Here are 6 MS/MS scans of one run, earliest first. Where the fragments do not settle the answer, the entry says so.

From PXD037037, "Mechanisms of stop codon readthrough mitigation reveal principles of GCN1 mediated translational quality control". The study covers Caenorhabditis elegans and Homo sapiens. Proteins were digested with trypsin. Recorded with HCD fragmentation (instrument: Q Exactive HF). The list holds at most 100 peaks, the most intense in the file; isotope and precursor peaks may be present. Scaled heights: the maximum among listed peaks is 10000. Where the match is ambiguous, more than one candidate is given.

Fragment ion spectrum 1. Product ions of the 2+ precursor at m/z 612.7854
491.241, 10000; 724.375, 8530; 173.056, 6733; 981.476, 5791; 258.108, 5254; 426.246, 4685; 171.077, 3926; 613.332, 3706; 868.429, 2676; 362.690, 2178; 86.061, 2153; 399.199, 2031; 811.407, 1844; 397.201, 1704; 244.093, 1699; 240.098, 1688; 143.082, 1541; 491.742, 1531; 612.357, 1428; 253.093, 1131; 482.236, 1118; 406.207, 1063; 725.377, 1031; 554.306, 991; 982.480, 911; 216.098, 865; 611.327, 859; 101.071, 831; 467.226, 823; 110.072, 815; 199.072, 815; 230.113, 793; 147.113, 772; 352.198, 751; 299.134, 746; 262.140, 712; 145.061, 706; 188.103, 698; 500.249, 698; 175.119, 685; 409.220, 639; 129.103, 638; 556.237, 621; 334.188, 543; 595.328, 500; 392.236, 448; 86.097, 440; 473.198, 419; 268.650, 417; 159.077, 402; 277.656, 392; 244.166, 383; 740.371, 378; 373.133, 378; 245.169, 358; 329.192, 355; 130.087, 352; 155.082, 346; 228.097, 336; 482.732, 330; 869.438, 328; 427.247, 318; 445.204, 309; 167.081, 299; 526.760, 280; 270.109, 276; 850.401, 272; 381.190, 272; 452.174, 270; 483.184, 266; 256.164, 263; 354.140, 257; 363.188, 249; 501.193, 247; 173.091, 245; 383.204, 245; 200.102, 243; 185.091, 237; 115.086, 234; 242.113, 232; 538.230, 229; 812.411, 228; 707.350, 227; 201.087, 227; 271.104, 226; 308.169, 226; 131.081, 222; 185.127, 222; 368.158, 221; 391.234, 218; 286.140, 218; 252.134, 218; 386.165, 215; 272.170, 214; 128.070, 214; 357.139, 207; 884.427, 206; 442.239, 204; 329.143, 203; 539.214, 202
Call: DGAP(ox)GSP(ox)GQPGPR [75%]
Fragment annotation: y10^2+ 491.241 | y7 724.375 | b2 173.056 | y10 981.476 | int. P(ox)GS 258.108 | y4 426.246 | int. P(ox)G 171.077 | y9 868.429 | y7^2+ 362.690 | y8 811.407 | y8-18^2+ 397.201 | b3 244.093 | int. P(ox)GS-18 240.098 | int. P(ox)G-28 143.082 | y10^2+ isotope 491.742 | y10-18^2+ 482.236 | y8^2+ 406.207 | y7 isotope 725.377 | y5 554.306 | y10 isotope 982.480 | a3 216.098 | Imm-Q 101.071 | int. P(ox)GQ 299.134 | a2 145.061 | y1 175.119 | y4-17 409.220 | int. P(ox)GSP(ox)GQ 556.237 | a6 473.198 | y3 329.192 | int. PG 155.082 | y9 isotope 869.438 | y4 isotope 427.247 | y11^2+ 526.760 | b6-18 483.184 | b6 501.193 | int. SP(ox)-28 173.091 | int. AP(ox) 185.091 | int. GAP(ox) 242.113 | y8 isotope 812.411 | y7-17 707.350 | int. SP(ox) 201.087 | int. PGP 252.134 | int. SP(ox)GQ 386.165 | y2 272.170 | b4 357.139 | a4 329.143

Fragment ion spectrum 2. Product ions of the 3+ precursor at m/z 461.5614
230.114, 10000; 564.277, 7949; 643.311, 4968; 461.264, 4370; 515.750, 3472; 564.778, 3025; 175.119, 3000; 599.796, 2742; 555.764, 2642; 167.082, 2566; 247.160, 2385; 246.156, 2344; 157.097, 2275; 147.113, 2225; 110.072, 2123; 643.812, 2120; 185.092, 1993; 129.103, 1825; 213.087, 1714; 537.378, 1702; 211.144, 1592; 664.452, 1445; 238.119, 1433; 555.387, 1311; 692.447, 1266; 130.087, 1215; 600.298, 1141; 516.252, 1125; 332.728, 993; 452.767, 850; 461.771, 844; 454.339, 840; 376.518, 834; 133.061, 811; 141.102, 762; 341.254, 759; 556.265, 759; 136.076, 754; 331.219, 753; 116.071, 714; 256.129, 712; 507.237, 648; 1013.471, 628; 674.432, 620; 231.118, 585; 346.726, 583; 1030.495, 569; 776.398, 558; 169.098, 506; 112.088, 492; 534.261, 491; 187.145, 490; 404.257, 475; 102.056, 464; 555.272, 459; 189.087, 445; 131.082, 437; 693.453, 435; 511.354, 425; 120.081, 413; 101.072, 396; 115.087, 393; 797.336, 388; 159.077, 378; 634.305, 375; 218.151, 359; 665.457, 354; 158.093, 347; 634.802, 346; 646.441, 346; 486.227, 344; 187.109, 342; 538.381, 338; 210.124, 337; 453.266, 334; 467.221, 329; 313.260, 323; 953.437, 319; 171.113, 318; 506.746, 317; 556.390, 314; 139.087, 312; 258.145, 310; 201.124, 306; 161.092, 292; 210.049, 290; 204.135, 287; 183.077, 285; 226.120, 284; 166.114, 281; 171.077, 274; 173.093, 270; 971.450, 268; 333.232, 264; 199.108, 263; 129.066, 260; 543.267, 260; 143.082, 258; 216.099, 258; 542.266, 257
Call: PSAPPTNEEERR [99%]
Fragment annotation: y9^2+ 564.277 | y11^2+ 643.311 | y8^2+ 515.750 | y9^2+ isotope 564.778 | y1 175.119 | y10^2+ 599.796 | y9-17^2+ 555.764 | b2-18 167.082 | a2 157.097 | y11^2+ isotope 643.812 | b2 185.092 | b3-18 238.119 | y10^2+ isotope 600.298 | y8^2+ isotope 516.252 | y9^3+ 376.518 | int. AP-28 141.102 | y9-17^2+ isotope 556.265 | y2 331.219 | b3 256.129 | y8-17^2+ 507.237 | y8-17 1013.471 | y8 1030.495 | int. AP 169.098 | Imm-R-17 112.088 | Imm-E 102.056 | y9-18^2+ 555.272 | int. SA-28 131.082 | int. SA 159.077 | y11-18^2+ 634.305 | y1-17 158.093 | y11-18^2+ isotope 634.802 | y7^2+ 467.221 | int. PT-28 171.113 | y8-18^2+ 506.746 | y2^2+ 166.114 | int. PT 199.108 | int. TN 216.099

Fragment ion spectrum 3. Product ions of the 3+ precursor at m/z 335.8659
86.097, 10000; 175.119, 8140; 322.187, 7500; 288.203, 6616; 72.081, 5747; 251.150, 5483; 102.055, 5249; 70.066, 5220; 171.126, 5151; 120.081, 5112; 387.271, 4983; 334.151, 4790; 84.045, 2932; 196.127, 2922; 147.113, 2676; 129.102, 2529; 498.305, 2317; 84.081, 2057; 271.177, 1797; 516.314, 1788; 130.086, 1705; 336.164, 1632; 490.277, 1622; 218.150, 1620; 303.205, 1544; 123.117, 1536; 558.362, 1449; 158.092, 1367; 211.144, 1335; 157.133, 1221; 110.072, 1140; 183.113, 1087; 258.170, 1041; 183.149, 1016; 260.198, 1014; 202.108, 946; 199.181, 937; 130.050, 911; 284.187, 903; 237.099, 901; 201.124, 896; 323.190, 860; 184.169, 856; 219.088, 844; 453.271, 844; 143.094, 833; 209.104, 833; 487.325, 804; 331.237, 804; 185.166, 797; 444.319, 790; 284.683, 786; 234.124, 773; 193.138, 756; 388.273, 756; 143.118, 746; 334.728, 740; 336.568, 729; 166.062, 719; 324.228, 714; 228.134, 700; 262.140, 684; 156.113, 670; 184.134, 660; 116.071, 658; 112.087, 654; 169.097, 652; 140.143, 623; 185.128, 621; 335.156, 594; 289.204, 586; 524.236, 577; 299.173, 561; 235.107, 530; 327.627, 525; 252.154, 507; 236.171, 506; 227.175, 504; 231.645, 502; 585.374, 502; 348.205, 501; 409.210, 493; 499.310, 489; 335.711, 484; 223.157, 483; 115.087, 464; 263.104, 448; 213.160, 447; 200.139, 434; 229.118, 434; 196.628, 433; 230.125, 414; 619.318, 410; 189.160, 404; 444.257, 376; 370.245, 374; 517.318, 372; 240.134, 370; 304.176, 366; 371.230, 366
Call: LHAPAEVLR [99%]
Fragment annotation: Imm-L/I 86.097 | y1 175.119 | b3 322.187 | y2 288.203 | Imm-V 72.081 | b2 251.150 | Imm-E 102.055 | Imm-P 70.066 | y3 387.271 | Imm-E-18 84.045 | y4-18 498.305 | y2-17 271.177 | y4 516.314 | b5 490.277 | y1-17 158.092 | Imm-H 110.072 | int. EV-28 201.124 | b3 isotope 323.190 | int. HA 209.104 | int. VL-28 185.166 | y3 isotope 388.273 | Imm-R-17 112.087 | int. AP 169.097 | y2 isotope 289.204 | b2 isotope 252.154 | y4-18 isotope 499.310 | a2 223.157 | int. VL 213.160 | int. EV 229.118 | b6 619.318 | y3-17 370.245 | y4 isotope 517.318 | int. APA 240.134 | b3-18 304.176

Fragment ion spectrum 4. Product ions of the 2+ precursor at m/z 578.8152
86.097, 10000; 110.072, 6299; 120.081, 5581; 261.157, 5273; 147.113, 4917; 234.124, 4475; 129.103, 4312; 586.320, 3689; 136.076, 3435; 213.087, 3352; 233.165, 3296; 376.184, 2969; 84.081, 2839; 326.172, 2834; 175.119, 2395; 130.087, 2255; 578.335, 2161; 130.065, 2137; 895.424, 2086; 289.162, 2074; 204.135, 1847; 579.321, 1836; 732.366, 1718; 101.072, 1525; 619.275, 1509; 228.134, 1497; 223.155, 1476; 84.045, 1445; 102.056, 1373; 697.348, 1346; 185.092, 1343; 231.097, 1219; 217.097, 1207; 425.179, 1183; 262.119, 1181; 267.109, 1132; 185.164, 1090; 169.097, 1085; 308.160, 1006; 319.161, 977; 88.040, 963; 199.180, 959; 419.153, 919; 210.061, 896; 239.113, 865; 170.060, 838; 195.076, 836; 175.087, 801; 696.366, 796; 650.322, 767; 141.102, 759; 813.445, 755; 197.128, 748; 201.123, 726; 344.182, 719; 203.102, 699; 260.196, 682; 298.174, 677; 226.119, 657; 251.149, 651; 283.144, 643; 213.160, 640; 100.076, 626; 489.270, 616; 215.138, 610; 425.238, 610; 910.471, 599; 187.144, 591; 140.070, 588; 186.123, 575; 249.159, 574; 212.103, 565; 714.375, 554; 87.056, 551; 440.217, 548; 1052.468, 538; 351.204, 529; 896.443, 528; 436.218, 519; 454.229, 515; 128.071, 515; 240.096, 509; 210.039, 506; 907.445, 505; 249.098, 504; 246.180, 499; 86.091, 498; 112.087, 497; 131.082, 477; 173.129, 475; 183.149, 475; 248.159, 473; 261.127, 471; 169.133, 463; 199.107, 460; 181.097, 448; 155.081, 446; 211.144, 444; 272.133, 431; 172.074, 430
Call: ETIVQPLN(deam)NK [90%] or ETIVQPLNN(deam)K [10%]
Fragment annotation for the first candidate: Imm-L/I 86.097 | y2 261.157 | y1 147.113 | y1-18 129.103 | y5 586.320 | b2-18 213.087 | y3 376.184 | Imm-K-17 84.081 | b3-18 326.172 | y1-17 130.087 | Imm-Q 101.072 | Imm-E-18 84.045 | a1 102.056 | y6-17 697.348 | b2 231.097 | y7 813.445 | b3 344.182 | a2 203.102 | y4 489.270 | b4-18 425.238 | y6 714.375 | Imm-N 87.056 | int. PLN(deam)N 440.217 | int. QPLN(deam) 454.229

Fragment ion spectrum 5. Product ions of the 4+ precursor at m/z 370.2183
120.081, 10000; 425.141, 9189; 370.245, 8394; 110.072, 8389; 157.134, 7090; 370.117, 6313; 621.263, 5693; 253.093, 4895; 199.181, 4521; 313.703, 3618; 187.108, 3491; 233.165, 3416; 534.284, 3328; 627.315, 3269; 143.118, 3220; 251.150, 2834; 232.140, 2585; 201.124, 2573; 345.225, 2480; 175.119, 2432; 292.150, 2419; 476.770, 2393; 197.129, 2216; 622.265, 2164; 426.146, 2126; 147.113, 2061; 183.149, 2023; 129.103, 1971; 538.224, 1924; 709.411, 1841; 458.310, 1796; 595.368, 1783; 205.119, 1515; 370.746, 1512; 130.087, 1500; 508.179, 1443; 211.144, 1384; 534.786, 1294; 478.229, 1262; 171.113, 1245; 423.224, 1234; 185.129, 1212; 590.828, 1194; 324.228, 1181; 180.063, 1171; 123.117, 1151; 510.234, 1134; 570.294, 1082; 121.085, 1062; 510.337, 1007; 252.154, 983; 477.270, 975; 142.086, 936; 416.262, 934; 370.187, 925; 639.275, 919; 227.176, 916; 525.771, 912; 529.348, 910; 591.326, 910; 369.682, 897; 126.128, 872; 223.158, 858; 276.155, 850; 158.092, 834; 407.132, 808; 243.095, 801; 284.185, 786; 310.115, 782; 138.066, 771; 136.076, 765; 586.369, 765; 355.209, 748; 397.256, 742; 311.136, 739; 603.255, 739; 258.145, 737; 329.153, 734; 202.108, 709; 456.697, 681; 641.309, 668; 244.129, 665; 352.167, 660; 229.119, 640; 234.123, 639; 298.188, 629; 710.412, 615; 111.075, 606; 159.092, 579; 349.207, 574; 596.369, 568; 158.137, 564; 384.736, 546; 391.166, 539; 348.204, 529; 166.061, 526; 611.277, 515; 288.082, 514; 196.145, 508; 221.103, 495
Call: AIIIDGK(cm)NHLLGR [75%]
Fragment annotation: Imm-H 110.072 | a2 157.134 | y9^2+ 534.284 | y2 232.140 | y3 345.225 | y1 175.119 | y8^2+ 476.770 | y6 709.411 | y4 458.310 | y5 595.368 | y9^2+ isotope 534.786 | b2 185.129 | y10^2+ 590.828 | y8^2+ isotope 477.270 | y9-17^2+ 525.771 | y10^2+ isotope 591.326 | y1-17 158.092 | y6^2+ 355.209 | y5^2+ 298.188 | y6 isotope 710.412 | Imm-H isotope 111.075 | y5 isotope 596.369 | a2 isotope 158.137

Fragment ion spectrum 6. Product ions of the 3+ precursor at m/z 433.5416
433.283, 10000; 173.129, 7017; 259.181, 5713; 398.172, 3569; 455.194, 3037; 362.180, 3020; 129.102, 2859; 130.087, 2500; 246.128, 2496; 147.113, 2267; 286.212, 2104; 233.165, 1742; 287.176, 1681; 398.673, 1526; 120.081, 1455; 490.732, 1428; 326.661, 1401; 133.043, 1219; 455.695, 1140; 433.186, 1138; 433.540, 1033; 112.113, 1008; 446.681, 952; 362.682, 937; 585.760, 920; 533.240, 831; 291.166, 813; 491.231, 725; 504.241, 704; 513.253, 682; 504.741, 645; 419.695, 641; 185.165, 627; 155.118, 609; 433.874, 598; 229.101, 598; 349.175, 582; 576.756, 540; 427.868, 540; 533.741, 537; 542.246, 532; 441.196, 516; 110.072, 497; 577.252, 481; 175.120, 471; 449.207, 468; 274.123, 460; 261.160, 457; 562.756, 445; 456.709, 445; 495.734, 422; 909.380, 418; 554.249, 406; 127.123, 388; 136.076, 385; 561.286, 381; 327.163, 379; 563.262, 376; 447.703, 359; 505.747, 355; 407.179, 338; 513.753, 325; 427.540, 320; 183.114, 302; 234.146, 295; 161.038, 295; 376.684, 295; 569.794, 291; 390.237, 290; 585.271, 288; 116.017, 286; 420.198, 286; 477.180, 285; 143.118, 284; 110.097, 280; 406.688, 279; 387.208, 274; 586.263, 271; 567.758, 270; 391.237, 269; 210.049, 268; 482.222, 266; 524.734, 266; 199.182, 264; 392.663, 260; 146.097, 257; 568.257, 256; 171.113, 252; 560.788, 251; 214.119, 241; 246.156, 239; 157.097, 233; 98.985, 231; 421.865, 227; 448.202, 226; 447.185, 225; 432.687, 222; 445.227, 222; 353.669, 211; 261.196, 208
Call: C(cam)LLVGVDNVGSK + a calcium ion in place of two protons (+37.947 Da) (site open) [90%]
Fragment annotation: y8-18^2+ 398.172 | y1-18 129.102 | y1-17 130.087 | a2 246.128 | y1 147.113 | y8-18^2+ isotope 398.673 | a1 133.043 | parent^3+ 433.540 | y3 291.166 | y10-18^2+ 504.241 | y10^2+ 513.253 | y10-18^2+ isotope 504.741 | parent^3+ isotope 433.874 | parent-17^3+ 427.868 | b2 274.123 | y9^2+ 456.709 | b8 909.380 | y11-17^2+ 561.286 | y9-18^2+ 447.703 | y8^2+ 407.179 | y10^2+ isotope 513.753 | parent-18^3+ 427.540 | y2 234.146 | y11^2+ 569.794 | y4 390.237 | b3 387.208 | y11-18^2+ 560.788 | y9-18^2+ isotope 448.202